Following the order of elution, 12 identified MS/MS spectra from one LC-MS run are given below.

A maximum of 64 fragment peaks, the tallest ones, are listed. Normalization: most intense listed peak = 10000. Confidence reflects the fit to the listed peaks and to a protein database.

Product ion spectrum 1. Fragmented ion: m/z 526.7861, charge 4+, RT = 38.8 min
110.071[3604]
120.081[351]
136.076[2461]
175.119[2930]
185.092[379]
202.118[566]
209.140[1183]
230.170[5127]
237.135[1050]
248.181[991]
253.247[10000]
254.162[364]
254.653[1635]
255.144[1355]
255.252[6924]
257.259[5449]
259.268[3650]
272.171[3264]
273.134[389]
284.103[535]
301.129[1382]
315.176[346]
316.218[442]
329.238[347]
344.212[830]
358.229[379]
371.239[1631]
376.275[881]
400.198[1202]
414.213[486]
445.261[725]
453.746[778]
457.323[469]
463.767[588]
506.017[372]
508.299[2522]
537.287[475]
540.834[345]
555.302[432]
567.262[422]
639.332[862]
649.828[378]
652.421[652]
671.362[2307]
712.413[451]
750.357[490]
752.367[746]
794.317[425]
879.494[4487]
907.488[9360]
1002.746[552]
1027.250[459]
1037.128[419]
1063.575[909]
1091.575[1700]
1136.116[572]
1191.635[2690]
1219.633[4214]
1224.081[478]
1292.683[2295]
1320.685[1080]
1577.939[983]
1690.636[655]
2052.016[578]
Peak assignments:
mz,ion
175.119,y1 +R
272.171,y2 +P
371.239,y3 +V
508.299,y4 +H
254.653,y4 2+
671.362,y5 +Y
344.212,b1 +[+229.1629]-N
907.488,b4 +C[+45.9877]GK[+229.1629]
1091.575,b6 +PS
1219.633,b7 +Q
1320.685,b8 +T
254.162,y2-H2O
255.144,y2-NH3
537.287,b6-H2O 2+
316.218,a1
879.494,a4
1063.575,a6
1191.635,a7
1292.683,a8
400.198,int(YHV)
414.213,int(LYH)
110.071,imm. H
136.076,imm. Y
230.170,intact tag
Proposed sequence: [+229.1629]-NC[+45.9877]GK[+229.1629]PSQTLYHVPR, 0.90
Measured neutral mass: 2103.115 Da

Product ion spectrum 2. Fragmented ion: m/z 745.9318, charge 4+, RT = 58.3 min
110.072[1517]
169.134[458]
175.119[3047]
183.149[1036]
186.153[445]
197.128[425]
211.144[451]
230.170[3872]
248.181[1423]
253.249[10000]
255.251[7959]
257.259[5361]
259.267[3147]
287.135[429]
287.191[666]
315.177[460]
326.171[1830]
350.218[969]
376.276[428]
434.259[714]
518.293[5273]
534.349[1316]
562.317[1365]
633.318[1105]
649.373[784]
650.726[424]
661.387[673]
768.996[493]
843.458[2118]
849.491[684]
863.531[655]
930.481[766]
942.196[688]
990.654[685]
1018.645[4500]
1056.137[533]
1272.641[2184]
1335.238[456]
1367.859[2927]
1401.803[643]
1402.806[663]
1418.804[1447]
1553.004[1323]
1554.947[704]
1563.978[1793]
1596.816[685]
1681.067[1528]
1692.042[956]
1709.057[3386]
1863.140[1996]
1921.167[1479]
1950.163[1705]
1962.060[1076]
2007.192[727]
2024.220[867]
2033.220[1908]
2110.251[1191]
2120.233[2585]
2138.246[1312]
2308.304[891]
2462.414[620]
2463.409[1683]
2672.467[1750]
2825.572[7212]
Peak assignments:
mz,ion
175.119,y1 +R
518.293,y4 +LTE
633.318,y5 +D
843.458,y7 +PL
930.481,y8 +S
1272.641,y12
1596.816,y15 +PVQ
287.191,b1 +[+229.1629]-G
434.259,b2 +F
562.317,b3 +Q
661.387,b4 +V
1018.645,b5 +K[+229.1629]
1709.057,b11
1863.140,b13 +PG
1950.163,b14 +S
650.726,b14 3+
2138.246,b16 +TS
2463.409,b19 +PLD
287.135,y2-NH3
1367.859,b8-NH3
1563.978,b10-NH3
1692.042,b11-NH3
2033.220,b15-H2O
2120.233,b16-H2O
990.654,a5
1681.067,a11
2110.251,a16
326.171,int(PLD)
230.170,intact tag
Proposed sequence: [+229.1629]-GFQVK[+229.1629]PLRPVQPGSTSPLDLTER, 0.99
Calculated mass: 2979.6911 Da
Precursor mass error: +2.3 ppm
Measured neutral mass: 2979.698 Da
Stretches of unproven order: P6-R8, P9-Q11, P12-G13, P17-L18, L20-E22

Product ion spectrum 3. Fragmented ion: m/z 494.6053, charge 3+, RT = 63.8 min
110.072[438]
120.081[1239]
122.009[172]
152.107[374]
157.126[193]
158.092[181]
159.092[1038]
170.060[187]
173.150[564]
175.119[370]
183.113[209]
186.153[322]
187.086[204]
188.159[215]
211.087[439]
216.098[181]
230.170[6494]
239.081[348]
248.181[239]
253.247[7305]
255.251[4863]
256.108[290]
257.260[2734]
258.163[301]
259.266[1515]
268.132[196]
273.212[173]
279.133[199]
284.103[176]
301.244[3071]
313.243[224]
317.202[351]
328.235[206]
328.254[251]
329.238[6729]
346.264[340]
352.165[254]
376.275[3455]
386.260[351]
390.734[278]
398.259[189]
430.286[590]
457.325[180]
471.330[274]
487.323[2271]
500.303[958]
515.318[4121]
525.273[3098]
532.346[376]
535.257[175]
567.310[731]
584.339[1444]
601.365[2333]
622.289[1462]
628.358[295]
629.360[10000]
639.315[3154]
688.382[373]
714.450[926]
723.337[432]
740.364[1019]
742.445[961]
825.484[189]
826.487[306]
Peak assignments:
mz,ion
376.275,y1 +K[+229.1629]
525.273,y2 +C[+45.9877]
639.315,y3 +N
740.364,y4 +T
329.238,b1 +[+229.1629]-V
515.318,b2 +W
629.360,b3 +N
742.445,b4 +L
622.289,y3-NH3
723.337,y4-NH3
825.484,b5-H2O
301.244,a1
487.323,a2
601.365,a3
714.450,a4
216.098,int(TN)
159.092,imm. W
230.170,intact tag
Proposed sequence: [+229.1629]-VWNLTNC[+45.9877]K[+229.1629], 0.90
Measured neutral mass: 1480.794 Da

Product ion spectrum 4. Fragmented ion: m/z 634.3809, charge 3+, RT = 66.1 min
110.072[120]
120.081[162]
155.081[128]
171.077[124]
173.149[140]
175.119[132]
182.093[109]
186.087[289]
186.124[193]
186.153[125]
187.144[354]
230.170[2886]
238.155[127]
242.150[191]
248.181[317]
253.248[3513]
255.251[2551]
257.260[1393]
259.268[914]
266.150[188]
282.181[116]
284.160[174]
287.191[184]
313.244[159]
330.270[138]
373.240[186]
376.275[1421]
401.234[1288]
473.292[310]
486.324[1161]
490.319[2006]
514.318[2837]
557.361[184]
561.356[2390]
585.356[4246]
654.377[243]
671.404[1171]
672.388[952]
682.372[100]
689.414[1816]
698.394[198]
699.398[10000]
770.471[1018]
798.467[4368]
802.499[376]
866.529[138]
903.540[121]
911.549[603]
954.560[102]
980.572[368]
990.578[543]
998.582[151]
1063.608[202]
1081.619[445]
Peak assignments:
mz,ion
376.275,y1 +K[+229.1629]
490.319,y2 +N
561.356,y3 +A
689.414,y4 +Q
802.499,y5 +I
903.540,y6 +T
990.578,y7 +S
287.191,b1 +[+229.1629]-G
401.234,b2 +N
514.318,b3 +I
585.356,b4 +A
699.398,b5 +N
798.467,b6 +V
911.549,b7 +I
998.582,b8 +S
473.292,y2-NH3
671.404,y4-H2O
672.388,y4-NH3
682.372,b5-NH3
980.572,b8-H2O
1081.619,b9-H2O
373.240,a2
486.324,a3
557.361,a4
770.471,a6
186.087,int(AN)
242.150,int(IQ)
230.170,intact tag
Proposed sequence: [+229.1629]-GNIANVISTIQANK[+229.1629], 0.99
Calculated mass: 1900.1148 Da
Precursor mass error: +3.2 ppm
Measured neutral mass: 1900.121 Da
Stretches of unproven order: none

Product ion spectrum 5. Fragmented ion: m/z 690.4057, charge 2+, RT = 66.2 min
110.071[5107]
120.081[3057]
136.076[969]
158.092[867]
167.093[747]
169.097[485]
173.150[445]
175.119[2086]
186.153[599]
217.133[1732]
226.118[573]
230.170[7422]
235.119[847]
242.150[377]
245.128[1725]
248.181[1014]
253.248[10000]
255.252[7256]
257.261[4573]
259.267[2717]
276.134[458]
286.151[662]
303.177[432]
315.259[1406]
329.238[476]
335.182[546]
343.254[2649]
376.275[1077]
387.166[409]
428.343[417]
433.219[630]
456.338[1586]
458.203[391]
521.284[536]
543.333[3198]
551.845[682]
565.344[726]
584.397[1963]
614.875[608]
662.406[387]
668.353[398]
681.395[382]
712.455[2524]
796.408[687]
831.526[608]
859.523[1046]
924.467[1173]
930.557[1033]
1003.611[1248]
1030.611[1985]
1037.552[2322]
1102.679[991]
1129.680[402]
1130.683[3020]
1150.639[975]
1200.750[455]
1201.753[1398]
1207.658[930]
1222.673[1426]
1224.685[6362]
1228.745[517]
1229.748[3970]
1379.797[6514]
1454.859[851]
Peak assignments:
mz,ion
175.119,y1 +R
303.177,y3 +GA
521.284,y5 +AF
668.353,y6 +F
796.408,y7 +Q
924.467,y8 +Q
1037.552,y9 +L
343.254,b1 +[+229.1629]-L
456.338,b2 +L
584.397,b3 +Q
712.455,b4 +Q
859.523,b5 +F
930.557,b6 +A
158.092,y1-NH3
286.151,y3-NH3
433.219,y4-NH3
315.259,a1
428.343,a2
831.526,a5
681.395,precursor-H2O 2+
1379.797,precursor
276.134,int(AFG)
120.081,imm. F
230.170,intact tag
Proposed sequence: [+229.1629]-LLQQFAFGAR, 0.99
Calculated mass: 1378.7924 Da
Precursor mass error: +3.2 ppm
Measured neutral mass: 1378.797 Da
Stretches of unproven order: G8-A9

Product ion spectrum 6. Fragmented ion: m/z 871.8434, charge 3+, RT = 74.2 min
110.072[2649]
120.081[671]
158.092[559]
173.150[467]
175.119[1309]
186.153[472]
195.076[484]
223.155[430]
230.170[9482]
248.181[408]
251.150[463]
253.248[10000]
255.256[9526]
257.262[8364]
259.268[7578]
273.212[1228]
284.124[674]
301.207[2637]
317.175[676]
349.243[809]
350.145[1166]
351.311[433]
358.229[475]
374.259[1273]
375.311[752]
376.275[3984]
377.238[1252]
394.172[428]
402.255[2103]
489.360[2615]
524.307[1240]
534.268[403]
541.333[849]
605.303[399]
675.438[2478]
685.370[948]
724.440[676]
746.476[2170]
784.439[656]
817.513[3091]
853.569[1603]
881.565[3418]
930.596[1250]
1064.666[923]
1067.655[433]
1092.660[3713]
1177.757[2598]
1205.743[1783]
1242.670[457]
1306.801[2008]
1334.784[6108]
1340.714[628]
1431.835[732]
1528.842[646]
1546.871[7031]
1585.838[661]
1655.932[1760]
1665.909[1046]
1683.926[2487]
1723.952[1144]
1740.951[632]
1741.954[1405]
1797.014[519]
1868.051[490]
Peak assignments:
mz,ion
376.275,y1 +K[+229.1629]
489.360,y2 +L
675.438,y3 +W
746.476,y4 +A
817.513,y5 +A
930.596,y6 +L
1067.655,y7 +H
377.238,b1 +[+229.1629]-F
524.307,b2 +F
881.565,b3 +K[+229.1629]
1092.660,b5 +PN
1205.743,b6 +L
1334.784,b7 +E
1431.835,b8 +P
1546.871,b9 +D
1683.926,b10 +H
1797.014,b11 +L
1868.051,b12 +A
1528.842,b9-H2O
1665.909,b10-H2O
349.243,a1
853.569,a3
1064.666,a5
1655.932,a10
223.155,int(HL-CO)
251.150,int(HL)
350.145,int(PDH)
534.268,int(PDHLA)
605.303,int(PDHLAA)
110.072,imm. H
120.081,imm. F
230.170,intact tag
Proposed sequence: [+229.1629]-FFK[+229.1629]PNLEPDHLAAWLK[+229.1629], 0.99
Calculated mass: 2612.5088 Da
Precursor mass error: -0.1 ppm
Measured neutral mass: 2612.508 Da
Stretches of unproven order: P4-N5

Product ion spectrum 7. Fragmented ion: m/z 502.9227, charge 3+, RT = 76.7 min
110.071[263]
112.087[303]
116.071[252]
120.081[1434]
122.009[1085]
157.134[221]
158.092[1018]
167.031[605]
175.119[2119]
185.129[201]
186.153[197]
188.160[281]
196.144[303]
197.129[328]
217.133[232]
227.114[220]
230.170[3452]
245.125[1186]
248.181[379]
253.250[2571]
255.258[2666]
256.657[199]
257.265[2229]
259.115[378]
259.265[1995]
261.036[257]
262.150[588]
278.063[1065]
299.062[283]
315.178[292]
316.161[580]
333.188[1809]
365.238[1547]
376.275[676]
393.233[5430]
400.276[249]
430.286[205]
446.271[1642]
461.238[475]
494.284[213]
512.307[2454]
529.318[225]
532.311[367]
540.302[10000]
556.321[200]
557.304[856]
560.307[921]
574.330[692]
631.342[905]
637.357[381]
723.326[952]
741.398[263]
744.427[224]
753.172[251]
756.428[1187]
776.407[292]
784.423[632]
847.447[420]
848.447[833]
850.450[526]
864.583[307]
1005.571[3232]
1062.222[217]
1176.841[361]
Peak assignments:
mz,ion
175.119,y1 +R
262.150,y2 +S
333.188,y3 +A
446.271,y4 +I
574.330,y5 +Q
723.326,y6 +C[+45.9877]
393.233,b1 +[+229.1629]-Y
540.302,b2 +F
637.357,b3 +P
784.423,b4 +F
158.092,y1-NH3
245.125,y2-NH3
315.178,y3-H2O
316.161,y3-NH3
556.321,y5-H2O
557.304,y5-NH3
365.238,a1
512.307,a2
756.428,a4
157.134,int(IA-CO)
185.129,int(IA)
278.063,int(C[+45.9877]Q)
112.087,imm. R-NH3
120.081,imm. F
230.170,intact tag
Proposed sequence: [+229.1629]-YFPFC[+45.9877]QIASR, 0.90
Measured neutral mass: 1505.746 Da

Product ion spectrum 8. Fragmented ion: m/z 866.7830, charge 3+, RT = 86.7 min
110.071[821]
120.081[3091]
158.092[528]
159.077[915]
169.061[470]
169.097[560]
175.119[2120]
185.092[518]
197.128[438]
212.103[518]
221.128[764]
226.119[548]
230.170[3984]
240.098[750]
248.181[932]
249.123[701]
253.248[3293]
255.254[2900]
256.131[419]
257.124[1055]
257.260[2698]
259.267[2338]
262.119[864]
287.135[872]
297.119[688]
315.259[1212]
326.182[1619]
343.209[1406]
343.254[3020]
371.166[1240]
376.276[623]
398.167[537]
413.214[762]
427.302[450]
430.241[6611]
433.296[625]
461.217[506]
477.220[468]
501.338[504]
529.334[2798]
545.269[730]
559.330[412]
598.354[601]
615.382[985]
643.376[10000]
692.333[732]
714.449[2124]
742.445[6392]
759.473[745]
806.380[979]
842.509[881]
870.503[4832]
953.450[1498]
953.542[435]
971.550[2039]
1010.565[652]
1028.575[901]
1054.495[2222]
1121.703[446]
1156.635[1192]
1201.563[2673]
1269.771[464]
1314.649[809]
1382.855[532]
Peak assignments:
mz,ion
175.119,y1 +R
343.209,y3 +PA
430.241,y4 +S
545.269,y5 +D
692.333,y6 +F
806.380,y7 +N
953.450,y8 +F
1054.495,y9 +T
1201.563,y10 +F
1314.649,y11 +L
343.254,b1 +[+229.1629]-L
529.334,b2 +W
643.376,b3 +N
742.445,b4 +V
870.503,b5 +Q
971.550,b6 +T
1028.575,b7 +G
1156.635,b8 +Q
158.092,y1-NH3
326.182,y3-NH3
413.214,y4-NH3
953.542,b6-H2O
1010.565,b7-H2O
315.259,a1
501.338,a2
615.382,a3
714.449,a4
842.509,a5
159.077,int(TG)
169.097,int(PA)
185.092,int(SP)
221.128,int(FT-CO)
249.123,int(FT)
256.131,int(SPA)
257.124,int(QQ)
262.119,int(FN)
287.135,int(QTG)
120.081,imm. F
230.170,intact tag
Proposed sequence: [+229.1629]-LWNVQTGQQLFTFNFDSPAR, 0.99
Calculated mass: 2597.3230 Da
Precursor mass error: +1.6 ppm
Measured neutral mass: 2597.327 Da
Stretches of unproven order: P18-A19

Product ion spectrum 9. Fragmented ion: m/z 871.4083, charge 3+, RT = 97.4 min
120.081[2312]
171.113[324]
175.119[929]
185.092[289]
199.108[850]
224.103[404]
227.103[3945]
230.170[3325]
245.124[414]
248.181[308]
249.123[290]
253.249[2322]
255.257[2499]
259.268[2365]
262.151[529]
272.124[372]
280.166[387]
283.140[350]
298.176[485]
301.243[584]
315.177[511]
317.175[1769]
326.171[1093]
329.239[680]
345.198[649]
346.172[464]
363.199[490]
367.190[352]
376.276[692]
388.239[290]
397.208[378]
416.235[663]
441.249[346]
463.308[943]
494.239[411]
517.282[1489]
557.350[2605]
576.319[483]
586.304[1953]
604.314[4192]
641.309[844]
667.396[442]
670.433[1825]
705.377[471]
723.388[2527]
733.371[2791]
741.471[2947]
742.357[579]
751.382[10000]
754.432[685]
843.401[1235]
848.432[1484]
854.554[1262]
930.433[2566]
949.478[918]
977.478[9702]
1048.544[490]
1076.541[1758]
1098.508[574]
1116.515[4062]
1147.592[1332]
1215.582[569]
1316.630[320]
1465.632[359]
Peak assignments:
mz,ion
175.119,y1 +R
262.151,y2 +S
363.199,y3 +T
494.239,y4 +M
641.309,y5 +F
742.357,y6 +T
843.401,y7 +T
930.433,y8 +S
1116.515,y9 +W
1215.582,y10 +V
1316.630,y11 +T
1465.632,y12 +C[+45.9877]
345.198,b1 +[+229.1629]-D
416.235,b2 +A
517.282,b3 +T
604.314,b4 +S
751.382,b5 +F
848.432,b6 +P
977.478,b7 +E
1076.541,b8 +V
1147.592,b9 +A
245.124,y2-NH3
346.172,y3-NH3
1098.508,y9-H2O
586.304,b4-H2O
733.371,b5-H2O
388.239,a2
576.319,a4
723.388,a5
949.478,a7
1048.544,a8
171.113,int(VA)
199.108,int(PE-CO)
227.103,int(PE)
249.123,int(TF)
326.171,int(PEV)
397.208,int(PEVA)
120.081,imm. F
230.170,intact tag
Proposed sequence: [+229.1629]-DATSFPEVAC[+45.9877]TVWSTTFMTSR, 0.90
Measured neutral mass: 2611.203 Da

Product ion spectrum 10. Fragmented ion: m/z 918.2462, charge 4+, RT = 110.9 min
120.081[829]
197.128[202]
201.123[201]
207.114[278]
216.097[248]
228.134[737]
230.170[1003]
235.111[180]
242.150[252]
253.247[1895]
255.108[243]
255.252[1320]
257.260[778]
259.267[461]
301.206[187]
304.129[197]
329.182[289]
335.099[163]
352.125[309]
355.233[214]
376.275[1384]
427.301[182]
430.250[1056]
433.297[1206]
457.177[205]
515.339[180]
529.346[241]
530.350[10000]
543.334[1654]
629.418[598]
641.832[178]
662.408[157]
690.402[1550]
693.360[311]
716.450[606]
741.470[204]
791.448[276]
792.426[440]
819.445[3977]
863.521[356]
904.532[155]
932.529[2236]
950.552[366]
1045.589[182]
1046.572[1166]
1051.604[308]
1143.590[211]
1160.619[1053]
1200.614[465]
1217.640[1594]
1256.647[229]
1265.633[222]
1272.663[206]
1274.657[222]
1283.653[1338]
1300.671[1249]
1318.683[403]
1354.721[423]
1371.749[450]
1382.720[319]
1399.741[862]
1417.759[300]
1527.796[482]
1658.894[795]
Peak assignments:
mz,ion
376.275,y1 +K[+229.1629]
433.297,y2 +G
530.350,y3 +P
629.418,y4 +V
716.450,y5 +S
863.521,y6 +F
950.552,y7 +S
1051.604,y8 +T
301.206,b1 +[+229.1629]-A
430.250,b2 +E
543.334,b3 +I
690.402,b4 +F
819.445,b5 +E
932.529,b6 +L
1046.572,b7 +N
1160.619,b8 +N
1217.640,b9 +G
1318.683,b10 +T
1417.759,b11 +V
1658.894,b13 +QL
1143.590,b8-NH3
1200.614,b9-NH3
1300.671,b10-H2O
1399.741,b11-H2O
1527.796,b12-H2O
515.339,a3
662.408,a4
791.448,a5
904.532,a6
197.128,int(VP)
201.123,int(TV)
216.097,int(TN)
228.134,int(LN)
242.150,int(QL)
329.182,int(TVQ)
355.233,int(QLL)
120.081,imm. F
230.170,intact tag
Proposed sequence: [+229.1629]-AEIFELNNGTVQLLVTNLGC[+45.9877]TITSFSVPGK[+229.1629], 0.90
Measured neutral mass: 3668.956 Da

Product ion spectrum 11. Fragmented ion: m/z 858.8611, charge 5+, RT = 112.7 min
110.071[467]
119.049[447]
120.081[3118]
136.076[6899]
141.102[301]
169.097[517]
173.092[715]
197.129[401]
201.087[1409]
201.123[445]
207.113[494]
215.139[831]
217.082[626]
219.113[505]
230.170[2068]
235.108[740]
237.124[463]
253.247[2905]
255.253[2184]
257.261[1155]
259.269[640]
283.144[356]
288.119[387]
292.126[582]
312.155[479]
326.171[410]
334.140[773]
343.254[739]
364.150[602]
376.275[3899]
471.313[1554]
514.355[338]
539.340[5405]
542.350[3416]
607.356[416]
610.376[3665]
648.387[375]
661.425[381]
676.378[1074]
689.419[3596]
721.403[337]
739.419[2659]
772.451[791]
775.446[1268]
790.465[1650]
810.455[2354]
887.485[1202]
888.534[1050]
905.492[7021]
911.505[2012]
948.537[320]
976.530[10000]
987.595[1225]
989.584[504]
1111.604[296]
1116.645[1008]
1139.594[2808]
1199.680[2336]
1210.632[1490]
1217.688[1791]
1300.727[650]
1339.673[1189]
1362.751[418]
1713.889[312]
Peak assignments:
mz,ion
376.275,y1 +K[+229.1629]
539.340,y2 +Y
610.376,y3 +A
739.419,y4 +E
810.455,y5 +A
911.505,y6 +T
343.254,b1 +[+229.1629]-L
471.313,b2 +Q
542.350,b3 +A
689.419,b4 +F
790.465,b5 +T
905.492,b6 +D
976.530,b7 +A
1139.594,b8 +Y
1210.632,b9 +A
1339.673,b10 +E
721.403,y4-H2O
772.451,b5-H2O
887.485,b6-H2O
514.355,a3
661.425,a4
948.537,a7
1111.604,a8
141.102,int(PA-CO)
169.097,int(PA)
173.092,int(TA)
197.129,int(LT-H2O)
201.087,int(AE)
201.123,int(LS)
207.113,int(AY-CO)
215.139,int(LT)
217.082,int(TD)
219.113,int(AF)
235.108,int(AY)
288.119,int(TDA)
334.140,int(FAD)
364.150,int(FTD)
110.071,imm. H
120.081,imm. F
136.076,imm. Y
230.170,intact tag
Proposed sequence: [+229.1629]-LQAFTDAYAELTPALSGLHVLVETYFADLTAEAYK[+229.1629], 0.90
Calculated mass: 4289.2553 Da
Precursor mass error: +3.2 ppm
Measured neutral mass: 4289.269 Da
Stretches of unproven order: L11-L29

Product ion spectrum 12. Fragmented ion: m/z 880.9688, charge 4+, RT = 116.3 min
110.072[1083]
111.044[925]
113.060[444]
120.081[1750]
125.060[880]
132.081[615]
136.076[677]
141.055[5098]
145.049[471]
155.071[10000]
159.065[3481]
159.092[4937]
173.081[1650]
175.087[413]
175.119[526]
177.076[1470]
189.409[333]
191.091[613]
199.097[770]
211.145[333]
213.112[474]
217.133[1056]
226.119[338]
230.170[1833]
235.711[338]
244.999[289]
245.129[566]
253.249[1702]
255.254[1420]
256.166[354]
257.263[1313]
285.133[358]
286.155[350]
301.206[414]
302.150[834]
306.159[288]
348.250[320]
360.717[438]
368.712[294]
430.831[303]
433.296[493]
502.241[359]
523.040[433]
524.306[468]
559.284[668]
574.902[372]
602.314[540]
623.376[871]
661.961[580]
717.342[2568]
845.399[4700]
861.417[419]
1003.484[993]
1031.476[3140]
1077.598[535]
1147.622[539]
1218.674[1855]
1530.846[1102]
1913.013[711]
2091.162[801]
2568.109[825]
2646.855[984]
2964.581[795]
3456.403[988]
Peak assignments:
mz,ion
175.119,y1 +R
1147.622,y9
1218.674,y10 +A
1530.846,y14
301.206,b1 +[+229.1629]-A
602.314,b3 +WD
717.342,b4 +D
845.399,b5 +Q
1031.476,b6 +W
1003.484,a6
256.166,int(AAI)
302.150,int(GPF)
110.072,imm. H
120.081,imm. F
136.076,imm. Y
159.092,imm. W
230.170,intact tag
Proposed sequence: [+229.1629]-AWDDQWIFWVGPFIGAAIAAIYHEFVLR, 0.90
Calculated mass: 3519.8335 Da
Precursor mass error: +3.6 ppm
Measured neutral mass: 3519.846 Da
Stretches of unproven order: W2-D3, I7-I14, G15-I18, A20-L27

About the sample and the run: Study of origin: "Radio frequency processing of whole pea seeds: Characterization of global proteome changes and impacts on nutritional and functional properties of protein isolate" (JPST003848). The sample under study is from Lathyrus oleraceus subsp. oleraceus. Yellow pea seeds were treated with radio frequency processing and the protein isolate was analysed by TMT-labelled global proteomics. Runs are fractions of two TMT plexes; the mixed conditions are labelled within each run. Conditions of this sample: material: seed protein isolate. The proteins had been digested by trypsin. Measurements were performed with Q Exactive as the instrument.